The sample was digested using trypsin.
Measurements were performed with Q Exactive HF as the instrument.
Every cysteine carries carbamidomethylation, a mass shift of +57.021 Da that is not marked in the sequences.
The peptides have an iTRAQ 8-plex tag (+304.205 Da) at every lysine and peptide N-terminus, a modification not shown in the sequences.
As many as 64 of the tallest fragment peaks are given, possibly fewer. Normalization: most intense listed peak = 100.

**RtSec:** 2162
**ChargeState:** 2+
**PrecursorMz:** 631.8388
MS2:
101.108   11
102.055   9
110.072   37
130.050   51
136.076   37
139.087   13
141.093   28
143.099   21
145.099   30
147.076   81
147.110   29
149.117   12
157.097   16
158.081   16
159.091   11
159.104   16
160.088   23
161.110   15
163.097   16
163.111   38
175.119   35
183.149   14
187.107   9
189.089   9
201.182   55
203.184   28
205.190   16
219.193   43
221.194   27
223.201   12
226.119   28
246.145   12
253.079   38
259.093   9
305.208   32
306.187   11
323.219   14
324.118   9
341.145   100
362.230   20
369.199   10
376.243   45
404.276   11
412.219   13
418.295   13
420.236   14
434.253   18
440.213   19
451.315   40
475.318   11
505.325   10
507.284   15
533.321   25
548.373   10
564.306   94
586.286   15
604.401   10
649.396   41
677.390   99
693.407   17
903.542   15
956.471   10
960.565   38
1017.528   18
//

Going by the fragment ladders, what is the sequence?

The precursor appears at m/z 631.8388 with charge 2+; its neutral mass is 1261.663 Da.

y series from the C-terminal end, starting value H2O + H+ (19.018):
y1 147.076: +128.058 = Q
y2 246.145: +99.069 = V
y? 586.286: +340.141 = an unassigned stretch
The gap from the last y ion to the whole peptide (MH+) is 676.38, which corresponds to an unassigned stretch

b ladder, read from the N-terminal end, beginning with a proton (1.007):
b1 376.243: +375.236 = A with the terminal +304.21
b2 507.284: +131.041 = M
b3 564.306: +57.022 = G
b4 677.390: +113.084 = L/I
b? 1017.528: +340.138 = an unassigned stretch
From the final b ion to the full peptide (MH+, water subtracted): 227.13 = perhaps A + R, or L/I + N, or Q + V (order unknown)

Partial sequence: AMGL(340.138 Da)VQ. L = Leu or Ile.

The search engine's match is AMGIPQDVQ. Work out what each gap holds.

PQD weighs 340.138, for the gap of 340.138.
Whole peptide: calculated 1261.664 Da, measured 1261.663.

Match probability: 0.98
Interpreted peaks:
- y1, 147.08
- y2, 246.15
- y5, 586.29
- b1, 376.24
- b2, 507.28
- b3, 564.31
- b4, 677.39
- b7, 1017.53
- y1-NH3, 130.05
- a4, 649.40
- PQD internal, 341.15
- PQDV internal, 440.21
- tag ion, 305.21